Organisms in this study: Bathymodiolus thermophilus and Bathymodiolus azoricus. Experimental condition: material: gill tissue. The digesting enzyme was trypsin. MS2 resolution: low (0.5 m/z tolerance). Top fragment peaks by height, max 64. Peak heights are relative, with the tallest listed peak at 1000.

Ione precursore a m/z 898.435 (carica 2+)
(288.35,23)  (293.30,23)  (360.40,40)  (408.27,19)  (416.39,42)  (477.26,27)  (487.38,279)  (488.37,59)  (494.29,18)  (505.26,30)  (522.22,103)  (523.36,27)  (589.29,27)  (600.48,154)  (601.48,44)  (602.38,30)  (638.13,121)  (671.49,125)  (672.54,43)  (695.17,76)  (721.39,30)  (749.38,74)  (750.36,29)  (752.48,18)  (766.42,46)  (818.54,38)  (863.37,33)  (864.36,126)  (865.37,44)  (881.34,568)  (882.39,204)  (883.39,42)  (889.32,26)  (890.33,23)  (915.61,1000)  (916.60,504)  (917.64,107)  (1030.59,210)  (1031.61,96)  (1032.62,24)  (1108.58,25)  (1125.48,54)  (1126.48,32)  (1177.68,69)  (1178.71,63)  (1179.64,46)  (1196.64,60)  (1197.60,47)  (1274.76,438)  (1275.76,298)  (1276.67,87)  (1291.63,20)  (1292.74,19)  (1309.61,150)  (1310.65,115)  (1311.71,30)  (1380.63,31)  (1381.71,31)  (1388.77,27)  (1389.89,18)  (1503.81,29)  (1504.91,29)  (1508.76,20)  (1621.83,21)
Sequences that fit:
1) YEDNPFDPFAIAQLR, 99%
Chemical formula: C83H118N20O25
Matched intensity: 90%
Bond coverage: 13 of 14
Peak annotations:
288.35  y(2)
293.30  b(2)
408.27  b(3)
416.39  y(3)
487.38  y(4)
488.37  y(4) 13C
494.29  a(4)
505.26  b(4)-NH3
522.22  b(4)
523.36  b(4) 13C
589.29  y(10)++
600.48  y(5)
601.48  y(5) 13C
638.13  y(11)++
671.49  y(6)
672.54  y(6) 13C
749.38  b(6)-NH3
750.36  b(6)-NH3 13C
766.42  b(6)
818.54  y(7)
863.37  b(7)-H2O
864.36  b(7)-NH3
865.37  b(7)-NH3 13C
881.34  b(7)
882.39  b(7) 13C
915.61  y(8)
916.60  y(8) 13C
1030.59  y(9)
1031.61  y(9) 13C
1108.58  b(9)-NH3
1125.48  b(9)
1126.48  b(9) 13C
1177.68  y(10)
1178.71  y(10) 13C
1196.64  b(10)
1197.60  b(10) 13C
1274.76  y(11)
1275.76  y(11) 13C
1291.63  b(11)-H2O
1309.61  b(11)
1310.65  b(11) 13C
1380.63  b(12)
1381.71  b(12) 13C
1388.77  y(12)
1389.89  y(12) 13C
1503.81  y(13)
1504.91  y(13) 13C
1508.76  b(13)
1621.83  b(14)